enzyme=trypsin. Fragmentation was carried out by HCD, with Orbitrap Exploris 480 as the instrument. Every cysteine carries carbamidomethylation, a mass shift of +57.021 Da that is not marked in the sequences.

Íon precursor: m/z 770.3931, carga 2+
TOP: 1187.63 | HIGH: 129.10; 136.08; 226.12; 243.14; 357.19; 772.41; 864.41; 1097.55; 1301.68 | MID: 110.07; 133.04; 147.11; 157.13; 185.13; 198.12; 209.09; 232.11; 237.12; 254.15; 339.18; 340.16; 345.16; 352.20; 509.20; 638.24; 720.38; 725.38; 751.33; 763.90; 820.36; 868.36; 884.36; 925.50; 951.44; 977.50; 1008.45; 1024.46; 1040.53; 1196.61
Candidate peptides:
- IACVGNSITYGSGIK, 0.90
Monoisotopic mass: 1538.7763 Da | Precursor mass error: -3.0 ppm | Backbone bonds with an ion: 5 of 14
Ions assigned:
ion	m/z
y1-H2O	129.10
C(cam) immonium	133.04
Y immonium	136.08
y1	147.11
a2	157.13
b2	185.13
b3	345.16
y7	725.38
y9	925.50
Apparently also in the isolation window: TLHPDNMAAGPASYGMTDTM(ox)GR, charge 3, m/z 770.67; its peaks: b3 352.20, y8 884.36, b9 951.44, b10 1008.45